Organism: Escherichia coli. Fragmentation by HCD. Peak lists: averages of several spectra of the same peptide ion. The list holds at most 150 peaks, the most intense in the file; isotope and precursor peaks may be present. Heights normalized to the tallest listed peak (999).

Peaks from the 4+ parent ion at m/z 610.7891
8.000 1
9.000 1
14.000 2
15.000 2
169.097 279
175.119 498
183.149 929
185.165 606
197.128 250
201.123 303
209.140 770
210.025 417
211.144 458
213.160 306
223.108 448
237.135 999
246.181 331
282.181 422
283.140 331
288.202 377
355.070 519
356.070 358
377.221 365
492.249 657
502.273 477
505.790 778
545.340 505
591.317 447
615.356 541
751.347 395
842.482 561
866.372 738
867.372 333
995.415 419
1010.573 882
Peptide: HVFC[+57.0215]EKPIALSYEDC[+57.0215]VDMVK [0.90]
Modifications: carbamidomethylation on C4 and carbamidomethylation on C15 | Theoretical neutral mass: 2439.1273 Da | Intensity explained: 37% | Protein: 2,7-anhydro-N-acetylneuraminate hydratase (nanY, P39353) | Protein positions: 86-105 | Species: Escherichia coli | Order taken from the database: H1-V2, F3-Y12, V19-K20
What each peak is: 209.140 a_2, 237.135 b_2, 246.181 y_2, 282.181 internal PIA, 377.221 y_3, 492.249 y_4, 591.317 y_5, 751.347 y_6, 866.372 y_7, 867.372 y_7 isotope, 995.415 y_8